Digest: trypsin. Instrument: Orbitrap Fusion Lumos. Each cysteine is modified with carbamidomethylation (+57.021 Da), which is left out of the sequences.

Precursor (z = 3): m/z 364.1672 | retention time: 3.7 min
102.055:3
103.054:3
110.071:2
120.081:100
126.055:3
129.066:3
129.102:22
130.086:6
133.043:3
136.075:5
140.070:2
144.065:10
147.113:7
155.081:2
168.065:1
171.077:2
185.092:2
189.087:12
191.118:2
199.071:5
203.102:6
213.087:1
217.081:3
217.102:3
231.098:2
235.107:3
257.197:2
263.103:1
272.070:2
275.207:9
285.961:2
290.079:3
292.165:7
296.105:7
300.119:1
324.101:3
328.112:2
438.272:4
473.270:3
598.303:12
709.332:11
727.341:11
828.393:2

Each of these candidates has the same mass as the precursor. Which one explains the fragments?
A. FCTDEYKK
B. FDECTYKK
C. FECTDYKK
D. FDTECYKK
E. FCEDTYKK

D fits best. How many b and y ions does each candidate match? 3 for A, 5 for B, 3 for C, 7 for D and 3 for E.

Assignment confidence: firm
Fragment ions: 102.055 is immonium E; 120.081 is immonium F; 129.102 is y1-H2O; 130.086 is y1-NH3; 133.043 is immonium C(cam); 136.075 is immonium Y; 147.113 is y1; 189.087 is DT-CO internal; 199.071 is DT-H2O internal; 203.102 is TE-CO internal; 213.087 is TE-H2O internal; 217.081 is DT internal; 231.098 is TE internal; 235.107 is a2; 257.197 is y2-H2O; 263.103 is b2; 272.070 is EC-H2O internal; 275.207 is y2; 290.079 is EC internal; 292.165 is YK internal; 296.105 is CY-CO internal; 324.101 is CY internal; 438.272 is y3; 598.303 is y4; 709.332 is y5-H2O; 727.341 is y5; 828.393 is y6